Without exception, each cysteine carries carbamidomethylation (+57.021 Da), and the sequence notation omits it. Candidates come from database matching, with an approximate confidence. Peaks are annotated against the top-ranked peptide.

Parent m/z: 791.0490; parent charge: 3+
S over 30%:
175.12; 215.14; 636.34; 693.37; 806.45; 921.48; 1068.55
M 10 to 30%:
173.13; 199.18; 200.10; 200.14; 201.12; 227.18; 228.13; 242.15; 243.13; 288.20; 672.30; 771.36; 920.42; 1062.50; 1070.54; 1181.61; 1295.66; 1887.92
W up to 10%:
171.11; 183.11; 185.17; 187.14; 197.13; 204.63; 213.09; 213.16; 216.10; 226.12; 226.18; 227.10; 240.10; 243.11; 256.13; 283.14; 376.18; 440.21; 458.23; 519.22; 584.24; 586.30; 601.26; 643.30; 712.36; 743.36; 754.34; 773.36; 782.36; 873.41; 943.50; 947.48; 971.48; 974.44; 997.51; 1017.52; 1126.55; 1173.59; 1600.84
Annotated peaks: 175.12: y1 +R, 288.20: y2 +L, 636.34: y5 +GQY, 693.37: y6 +G, 806.45: y7 +L, 921.48: y8 +D, 1068.55: y9 +F, 1181.61: y10 +L, 1295.66: y11 +N, 200.10: b2 +AQ, 601.26: b6, 672.30: b7 +A, 771.36: b8 +V, 584.24: b6-NH3, 754.34: b8-NH3, 171.11: internal-AV, 200.14: internal-NL-CO, 216.10: internal-QS, 228.13: internal-NL, 243.11: internal-GGQ
Plausible peptides:
1) AQSAQDAVSSMNLFDLGGQYLR 0.99
Modified residues: none | Chemical formula: C101H159N29O35S | Monoisotopic mass: 2370.1274 Da | Precursor mass error: -0.9 ppm | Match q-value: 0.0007 | Measured neutral mass: 2370.125 Da | Order not fixed by the main ion series: A1-Q2, S3-D6, S9-M11, G18-Y20

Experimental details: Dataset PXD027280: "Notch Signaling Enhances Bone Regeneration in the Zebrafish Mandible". Organism(s): Danio rerio. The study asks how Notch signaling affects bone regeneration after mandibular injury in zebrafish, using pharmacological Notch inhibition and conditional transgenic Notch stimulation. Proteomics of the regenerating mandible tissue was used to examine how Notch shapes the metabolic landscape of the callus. Sample conditions: material: regenerating mandible tissue. The digestion used trypsin. The instrument used was Q Exactive HF. The software merged each recognised isotope cluster into one peak at charge 1.